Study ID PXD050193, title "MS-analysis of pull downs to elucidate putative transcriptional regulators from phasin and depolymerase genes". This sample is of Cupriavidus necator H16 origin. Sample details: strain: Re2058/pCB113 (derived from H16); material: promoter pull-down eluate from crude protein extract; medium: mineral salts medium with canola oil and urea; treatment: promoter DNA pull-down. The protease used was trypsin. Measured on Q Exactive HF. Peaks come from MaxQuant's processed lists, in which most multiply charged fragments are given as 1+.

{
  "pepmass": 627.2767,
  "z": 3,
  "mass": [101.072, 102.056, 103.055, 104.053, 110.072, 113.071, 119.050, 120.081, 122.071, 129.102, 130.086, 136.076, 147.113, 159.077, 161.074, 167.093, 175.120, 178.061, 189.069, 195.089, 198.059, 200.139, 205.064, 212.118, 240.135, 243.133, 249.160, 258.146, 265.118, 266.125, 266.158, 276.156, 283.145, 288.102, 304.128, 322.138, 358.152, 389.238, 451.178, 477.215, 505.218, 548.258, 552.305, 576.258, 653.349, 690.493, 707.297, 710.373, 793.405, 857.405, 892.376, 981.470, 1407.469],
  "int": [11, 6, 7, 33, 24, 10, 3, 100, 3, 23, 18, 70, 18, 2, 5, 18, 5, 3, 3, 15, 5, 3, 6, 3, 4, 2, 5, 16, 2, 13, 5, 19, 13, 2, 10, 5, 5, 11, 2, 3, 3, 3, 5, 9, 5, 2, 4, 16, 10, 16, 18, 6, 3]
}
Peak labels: {"147.113": "y1", "276.156": "y2", "389.238": "y3", "552.305": "y4", "653.349": "y5", "710.373": "y6", "857.405": "y7", "505.218": "b4", "576.258": "b5", "707.297": "b6", "892.376": "b8", "129.102": "y1-H2O", "130.086": "y1-NH3", "258.146": "y2-H2O", "793.405": "y7-CH4SO", "981.470": "y9-CH4SO", "283.145": "a2", "548.258": "a5", "159.077": "internal-GT", "161.074": "internal-GM-CO", "167.093": "internal-GH-CO", "189.069": "internal-GM", "195.089": "internal-GH", "205.064": "internal-M[+15.9949]G", "243.133": "internal-LE", "265.118": "internal-TY", "266.125": "internal-GHA", "304.128": "internal-GTY-H2O", "322.138": "internal-GTY", "358.152": "internal-YGH", "101.072": "immonium Q", "102.056": "immonium E", "104.053": "immonium M", "110.072": "immonium H", "120.081": "immonium F", "136.076": "immonium Y"}
Interpretation: FYGHAMQGMM[+15.9949]GTYLEK
How sure: 0.95
Elemental formula: C83H122N20O24S3
Precursor error: -1.1 ppm
Cleavages seen: 11 of 15
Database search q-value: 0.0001
Protein's organism: Cupriavidus necator
Precursor neutral mass: 1878.808 Da
Residues whose order the peaks leave open: F1-H4, Q7-G8